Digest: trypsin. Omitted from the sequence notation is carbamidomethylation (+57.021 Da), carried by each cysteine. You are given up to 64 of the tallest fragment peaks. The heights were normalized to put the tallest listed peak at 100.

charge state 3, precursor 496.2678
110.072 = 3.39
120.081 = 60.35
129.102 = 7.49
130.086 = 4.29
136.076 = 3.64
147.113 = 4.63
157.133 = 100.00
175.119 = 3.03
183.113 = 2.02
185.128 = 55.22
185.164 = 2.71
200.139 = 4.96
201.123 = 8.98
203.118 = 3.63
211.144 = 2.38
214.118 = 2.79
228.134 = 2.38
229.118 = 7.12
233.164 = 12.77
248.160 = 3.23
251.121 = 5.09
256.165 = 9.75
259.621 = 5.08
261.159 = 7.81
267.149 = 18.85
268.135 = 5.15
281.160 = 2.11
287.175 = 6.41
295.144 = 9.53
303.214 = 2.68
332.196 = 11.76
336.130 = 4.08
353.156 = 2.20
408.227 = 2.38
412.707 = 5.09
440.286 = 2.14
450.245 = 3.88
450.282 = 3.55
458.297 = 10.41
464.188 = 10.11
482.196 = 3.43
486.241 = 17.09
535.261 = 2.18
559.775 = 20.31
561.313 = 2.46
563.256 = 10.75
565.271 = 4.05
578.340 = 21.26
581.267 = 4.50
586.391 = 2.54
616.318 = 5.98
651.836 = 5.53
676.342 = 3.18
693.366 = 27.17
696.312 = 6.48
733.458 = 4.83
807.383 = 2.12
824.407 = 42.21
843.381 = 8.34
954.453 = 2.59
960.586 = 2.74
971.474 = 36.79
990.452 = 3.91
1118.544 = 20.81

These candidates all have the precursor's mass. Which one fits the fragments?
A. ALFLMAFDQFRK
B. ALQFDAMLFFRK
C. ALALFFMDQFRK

It is C, ALALFFMDQFRK. b and y ions with a match: 8 for A, 5 for B and 15 for C.

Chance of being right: 99%
Fragment ions: y1 147.113; y2 303.214; y3 450.282; y4 578.340; y5 693.366; y6 824.407; y6^2 412.707; y7 971.474; y7^2 486.241; y8 1118.544; y8^2 559.775; y9^2 616.318; y10^2 651.836; b2 185.128; b3 256.165; y1-H2O 129.102; y1-NH3 130.086; y4-NH3 561.313; y4-NH3^2 281.160; y5-NH3 676.342; y6-NH3 807.383; y7-NH3 954.453; a2 157.133; internal LF-CO 233.164; internal LF 261.159; internal FF-CO 267.149; internal FF 295.144; internal ALF 332.196; internal LFF 408.227; imm F 120.081